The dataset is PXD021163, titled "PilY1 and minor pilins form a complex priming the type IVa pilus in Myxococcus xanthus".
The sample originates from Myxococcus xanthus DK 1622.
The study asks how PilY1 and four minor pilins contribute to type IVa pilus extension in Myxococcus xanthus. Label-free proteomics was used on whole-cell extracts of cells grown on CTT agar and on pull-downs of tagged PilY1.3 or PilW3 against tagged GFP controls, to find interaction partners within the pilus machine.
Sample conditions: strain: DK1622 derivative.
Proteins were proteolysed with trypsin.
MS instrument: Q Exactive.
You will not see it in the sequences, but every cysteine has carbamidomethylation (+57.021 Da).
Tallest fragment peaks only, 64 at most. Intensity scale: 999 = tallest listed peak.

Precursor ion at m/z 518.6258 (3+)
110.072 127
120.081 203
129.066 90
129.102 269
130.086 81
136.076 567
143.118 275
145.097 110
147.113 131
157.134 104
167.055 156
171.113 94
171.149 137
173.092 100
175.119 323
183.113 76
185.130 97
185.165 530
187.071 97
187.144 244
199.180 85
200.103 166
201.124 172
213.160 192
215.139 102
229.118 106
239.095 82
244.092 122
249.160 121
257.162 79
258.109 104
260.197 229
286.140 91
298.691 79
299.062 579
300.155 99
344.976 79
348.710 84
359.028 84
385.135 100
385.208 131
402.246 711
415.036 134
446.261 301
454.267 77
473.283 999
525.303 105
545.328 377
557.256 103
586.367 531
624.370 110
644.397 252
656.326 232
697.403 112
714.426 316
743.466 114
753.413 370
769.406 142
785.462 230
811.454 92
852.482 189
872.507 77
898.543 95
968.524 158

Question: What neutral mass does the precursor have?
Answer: A neutral mass of 1552.856 Da follows from (m/z − 1.00728) × 3.

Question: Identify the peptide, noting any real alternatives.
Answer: LVGADAELAQLAGAVR (almost certain)

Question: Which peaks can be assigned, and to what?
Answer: y1 175.12, a2 185.17, int(AGA) 200.10, b2 213.16, int(GAD) 244.09, y2-NH3 257.16, int(ADA) 258.11, int(AELA) 385.21, y4 402.25, y5 473.28, y6 586.37, b7 656.33, y7-NH3 697.40, y7 714.43, b8 769.41, y8 785.46, y9 898.54

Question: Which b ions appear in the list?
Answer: b2, b7 and b8.